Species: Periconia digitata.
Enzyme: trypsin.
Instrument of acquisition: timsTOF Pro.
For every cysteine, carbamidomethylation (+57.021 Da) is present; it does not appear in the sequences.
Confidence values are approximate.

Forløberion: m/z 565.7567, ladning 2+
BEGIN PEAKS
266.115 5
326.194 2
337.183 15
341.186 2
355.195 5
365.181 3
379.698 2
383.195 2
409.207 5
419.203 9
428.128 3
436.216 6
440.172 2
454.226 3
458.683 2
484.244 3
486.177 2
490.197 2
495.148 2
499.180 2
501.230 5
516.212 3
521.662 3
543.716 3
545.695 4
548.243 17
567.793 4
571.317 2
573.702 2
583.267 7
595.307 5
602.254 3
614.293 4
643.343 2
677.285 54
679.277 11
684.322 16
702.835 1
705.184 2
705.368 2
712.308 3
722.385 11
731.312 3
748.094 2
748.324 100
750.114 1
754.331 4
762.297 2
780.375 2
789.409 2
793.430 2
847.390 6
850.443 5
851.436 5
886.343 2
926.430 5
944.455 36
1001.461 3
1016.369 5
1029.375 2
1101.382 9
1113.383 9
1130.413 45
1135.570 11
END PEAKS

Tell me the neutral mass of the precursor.
It comes to 1129.499 Da, via (m/z − 1.00728) × 2.

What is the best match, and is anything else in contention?
EGPVAEEPM[+15.9949]R
Match probability: 99%

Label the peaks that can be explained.
y3 +PM[+15.9949]R: 419.203
y4 +E: 548.243
y5 +E: 677.285
y6 +A: 748.324
y7 +V: 847.390
y9 +GP: 1001.461
y9²⁺: 501.230
b5: 454.226
b6 +E: 583.267
b7 +E: 712.308
y4-CH4SO: 484.244
y6-CH4SO: 684.322
y8-H2O: 926.430
b3-H2O: 266.115
b4-H2O: 365.181
b5-H2O: 436.216

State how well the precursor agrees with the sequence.
The error is -7.5 ppm, given a calculated m/z of 565.7610.